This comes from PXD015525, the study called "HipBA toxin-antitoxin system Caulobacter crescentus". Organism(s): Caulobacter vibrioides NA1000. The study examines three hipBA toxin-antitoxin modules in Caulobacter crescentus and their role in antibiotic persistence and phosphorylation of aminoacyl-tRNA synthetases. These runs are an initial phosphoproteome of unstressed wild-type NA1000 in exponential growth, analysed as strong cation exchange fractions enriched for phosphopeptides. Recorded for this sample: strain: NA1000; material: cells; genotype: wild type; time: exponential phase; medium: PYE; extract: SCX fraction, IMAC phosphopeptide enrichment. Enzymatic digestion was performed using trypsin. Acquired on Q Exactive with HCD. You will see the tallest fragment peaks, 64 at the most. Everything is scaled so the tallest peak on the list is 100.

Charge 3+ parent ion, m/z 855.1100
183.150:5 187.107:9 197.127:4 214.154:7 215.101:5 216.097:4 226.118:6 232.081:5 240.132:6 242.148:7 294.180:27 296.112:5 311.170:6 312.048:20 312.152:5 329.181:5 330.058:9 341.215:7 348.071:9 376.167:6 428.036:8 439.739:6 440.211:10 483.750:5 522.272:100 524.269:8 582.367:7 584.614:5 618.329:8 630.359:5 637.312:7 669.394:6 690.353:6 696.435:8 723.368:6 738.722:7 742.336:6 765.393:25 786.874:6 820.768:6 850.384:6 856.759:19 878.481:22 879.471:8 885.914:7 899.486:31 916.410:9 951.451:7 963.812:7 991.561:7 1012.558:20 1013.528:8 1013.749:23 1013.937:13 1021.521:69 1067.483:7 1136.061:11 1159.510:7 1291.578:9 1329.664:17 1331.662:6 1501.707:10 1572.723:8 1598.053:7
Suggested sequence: IRQIASTELSDDGDALIKDPMFK
Probability: 99%
Modified residues: none; Chemical formula: C111H183N29O38S; Explained intensity: 51%; Cleavages seen: 11 of 22; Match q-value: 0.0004; Protein match: Acyl-CoA dehydrogenase (CCNA_01368, A0A0H3C7R5); Measured neutral mass: 2562.308 Da
Marked peaks:
  214.154 int. QI-CO
  242.148 int. QI
  294.180 y2
  376.167 int. PMF
  439.739 y7^2
  522.272 y4
  582.367 b5
  637.312 y5
  669.394 b6
  765.393 y6
  786.874 b15^2
  878.481 y7
  899.486 b8
  991.561 y8
  1021.521 b19^2
  1329.664 b12
  1331.662 y12-H2O
  1501.707 b14
  1572.723 b15